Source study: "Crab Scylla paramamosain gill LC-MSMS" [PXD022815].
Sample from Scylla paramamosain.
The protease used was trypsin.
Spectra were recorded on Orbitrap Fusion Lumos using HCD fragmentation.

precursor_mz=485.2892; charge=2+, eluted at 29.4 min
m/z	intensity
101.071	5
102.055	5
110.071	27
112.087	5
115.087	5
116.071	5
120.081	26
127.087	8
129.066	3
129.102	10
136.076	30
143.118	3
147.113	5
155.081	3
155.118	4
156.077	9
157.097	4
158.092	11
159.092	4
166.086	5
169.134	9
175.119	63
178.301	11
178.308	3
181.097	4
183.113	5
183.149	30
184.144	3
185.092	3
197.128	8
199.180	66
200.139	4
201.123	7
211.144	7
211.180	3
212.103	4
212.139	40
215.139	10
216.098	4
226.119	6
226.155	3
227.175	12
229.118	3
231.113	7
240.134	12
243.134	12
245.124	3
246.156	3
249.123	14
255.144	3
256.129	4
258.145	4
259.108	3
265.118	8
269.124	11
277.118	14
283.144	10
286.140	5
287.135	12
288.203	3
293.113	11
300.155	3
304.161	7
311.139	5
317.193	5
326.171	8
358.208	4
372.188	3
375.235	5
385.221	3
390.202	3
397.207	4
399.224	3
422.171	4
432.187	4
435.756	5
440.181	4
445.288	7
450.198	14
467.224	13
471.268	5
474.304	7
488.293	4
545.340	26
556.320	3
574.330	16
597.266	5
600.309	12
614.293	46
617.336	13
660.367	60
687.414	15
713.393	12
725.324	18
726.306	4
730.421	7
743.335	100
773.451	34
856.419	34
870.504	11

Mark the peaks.
- imm. R-NH3, 112.087
- y1-NH3+, 158.092
- a2+, 169.134
- y1+, 175.119
- b2+, 197.128
- y2-NH3+, 245.124
- internal-DAV, 286.140
- internal-IDA, 300.155
- internal-PID, 326.171
- y3-NH3+, 358.208
- y3+, 375.235
- internal-PIDA, 397.207
- internal-IDAV, 399.224
- y8++, 435.756
- y4+, 474.304
- y5+, 545.340
- y6+, 660.367
- y7+, 773.451
- y8+, 870.504

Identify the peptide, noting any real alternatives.
  VPIDAVISR (confident)